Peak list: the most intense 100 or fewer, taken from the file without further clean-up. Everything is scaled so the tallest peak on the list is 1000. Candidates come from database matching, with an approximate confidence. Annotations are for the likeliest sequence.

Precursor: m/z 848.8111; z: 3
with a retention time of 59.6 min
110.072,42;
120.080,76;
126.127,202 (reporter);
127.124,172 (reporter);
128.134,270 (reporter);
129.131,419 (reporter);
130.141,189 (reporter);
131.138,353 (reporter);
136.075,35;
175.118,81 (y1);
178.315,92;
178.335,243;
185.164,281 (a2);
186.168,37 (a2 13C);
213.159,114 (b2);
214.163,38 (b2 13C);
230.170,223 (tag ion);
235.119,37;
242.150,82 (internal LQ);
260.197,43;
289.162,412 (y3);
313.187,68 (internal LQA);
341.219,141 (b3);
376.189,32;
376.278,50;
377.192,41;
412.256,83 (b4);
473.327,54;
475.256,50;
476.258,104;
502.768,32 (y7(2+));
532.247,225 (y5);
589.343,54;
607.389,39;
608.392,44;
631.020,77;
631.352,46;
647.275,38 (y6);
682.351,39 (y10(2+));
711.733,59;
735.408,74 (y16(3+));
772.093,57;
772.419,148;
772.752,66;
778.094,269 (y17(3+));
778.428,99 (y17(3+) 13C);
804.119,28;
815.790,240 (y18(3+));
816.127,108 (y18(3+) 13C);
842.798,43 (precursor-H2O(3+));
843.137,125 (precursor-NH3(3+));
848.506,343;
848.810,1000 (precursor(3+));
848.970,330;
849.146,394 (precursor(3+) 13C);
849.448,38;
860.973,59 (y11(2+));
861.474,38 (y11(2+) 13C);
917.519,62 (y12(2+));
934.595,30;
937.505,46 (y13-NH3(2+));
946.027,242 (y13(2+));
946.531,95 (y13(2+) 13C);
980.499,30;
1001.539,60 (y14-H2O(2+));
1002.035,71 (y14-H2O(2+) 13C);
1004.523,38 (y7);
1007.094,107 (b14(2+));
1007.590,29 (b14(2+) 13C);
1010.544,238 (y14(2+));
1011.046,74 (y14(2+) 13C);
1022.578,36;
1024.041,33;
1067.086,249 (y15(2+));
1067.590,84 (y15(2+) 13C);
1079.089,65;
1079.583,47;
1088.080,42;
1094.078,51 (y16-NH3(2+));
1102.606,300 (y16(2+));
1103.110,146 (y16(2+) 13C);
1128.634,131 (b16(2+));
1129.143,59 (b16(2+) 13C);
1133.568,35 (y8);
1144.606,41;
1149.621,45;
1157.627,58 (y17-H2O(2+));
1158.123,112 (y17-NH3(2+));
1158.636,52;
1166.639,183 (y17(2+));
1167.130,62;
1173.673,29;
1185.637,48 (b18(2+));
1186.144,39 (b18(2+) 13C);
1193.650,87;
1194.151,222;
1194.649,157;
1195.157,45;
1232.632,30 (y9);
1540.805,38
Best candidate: VLQALEGLK[+229.1629]MVEK[+229.1629]DQDGGR (99%)
Theoretical neutral mass: 2543.4147 Da; Share of listed intensity explained: 72%; Backbone bonds with an ion: 16 of 18; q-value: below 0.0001; Protein: Small ribosomal subunit protein eS19 (RPS19, P39019); Measured neutral mass: 2543.411 Da

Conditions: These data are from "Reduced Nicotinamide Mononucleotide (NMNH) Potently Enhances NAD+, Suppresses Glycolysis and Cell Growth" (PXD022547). Taxon: Homo sapiens. The sample: material: cultured cells. The sample was digested using trypsin. Mass spectrometer: Orbitrap Fusion Lumos. Fragmentation method: HCD.